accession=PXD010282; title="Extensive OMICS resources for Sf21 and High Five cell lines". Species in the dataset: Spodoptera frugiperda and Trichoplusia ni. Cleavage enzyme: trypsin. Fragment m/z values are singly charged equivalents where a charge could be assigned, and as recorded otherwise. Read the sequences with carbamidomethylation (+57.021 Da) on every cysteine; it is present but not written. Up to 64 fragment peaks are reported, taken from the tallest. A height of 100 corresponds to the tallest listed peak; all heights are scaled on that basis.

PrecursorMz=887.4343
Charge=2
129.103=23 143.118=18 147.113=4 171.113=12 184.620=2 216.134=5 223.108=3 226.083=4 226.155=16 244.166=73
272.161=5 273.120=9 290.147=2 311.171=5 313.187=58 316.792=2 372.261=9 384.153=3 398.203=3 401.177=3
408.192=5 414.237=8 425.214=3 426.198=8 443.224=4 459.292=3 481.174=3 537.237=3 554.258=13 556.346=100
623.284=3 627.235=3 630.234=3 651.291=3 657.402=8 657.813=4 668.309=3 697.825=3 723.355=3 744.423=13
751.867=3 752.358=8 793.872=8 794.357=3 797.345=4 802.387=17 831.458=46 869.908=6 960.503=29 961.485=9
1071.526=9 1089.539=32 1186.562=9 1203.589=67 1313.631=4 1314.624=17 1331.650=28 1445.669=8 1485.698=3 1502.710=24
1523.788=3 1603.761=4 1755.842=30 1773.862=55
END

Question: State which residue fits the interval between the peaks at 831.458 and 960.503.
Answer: A difference of 129.045 is observed; it matches glutamate (E), residue mass 129.043.

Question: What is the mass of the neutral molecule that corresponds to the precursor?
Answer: The m/z less the proton mass (1.00728), all multiplied by 2, is 1772.854 Da.

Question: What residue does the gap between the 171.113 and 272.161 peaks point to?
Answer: Spacing 101.048 -> threonine (T), residue mass 101.048.

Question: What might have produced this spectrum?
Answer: GLTGNQNEESSTPSKPK
How sure: 0.99
Other candidates: -

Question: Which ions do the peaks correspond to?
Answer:
- 556.346: y5
- 244.166: y2
- 1203.589: y11
- 313.187: internal PSK
- 1773.862: prec
- 831.458: y8
- 1089.539: y10
- 960.503: y9
- 1331.650: y12
- 1502.710: y14
- 129.103: y1-H2O
- 143.118: a2
- 1314.624: y12-NH3
- 802.387: y15²⁺
- 226.155: y2-H2O
- 744.423: y7
- 554.258: b6-NH3
- 171.113: b2
- 1186.562: y11-NH3
- 273.120: internal TGN
- 1071.526: y10-H2O
- 372.261: y3
- 793.872: y15-NH3²⁺
- 414.237: internal TPSK
- 426.198: b5-NH3
- 657.402: y6
- 216.134: internal SK
- 311.171: b4-H2O
- 272.161: b3
- 1603.761: y15
- 797.345: b8-NH3
- 657.813: y12-NH3²⁺
- 147.113: y1
- 443.224: b5
- 1313.631: y12-H2O
- 459.292: y4
- 401.177: internal TGNQ
- 1485.698: y14-NH3
- 751.867: y14²⁺
- 668.309: b7-NH3
- 723.355: y13²⁺
- 425.214: b5-H2O

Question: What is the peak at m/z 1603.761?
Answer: Ion y15 is the peak at m/z 1603.761: the last 15 residues (TGNQNEESSTPSKPK), charge 1+.

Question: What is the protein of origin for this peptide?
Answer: Uncharacterized protein LOC118269558 isoform X1 (LOC118269558, A0A9R0D583, Spodoptera frugiperda), residues 114 to 130 (shared; other genes: 2).

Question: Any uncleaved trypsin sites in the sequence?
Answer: No missed sites.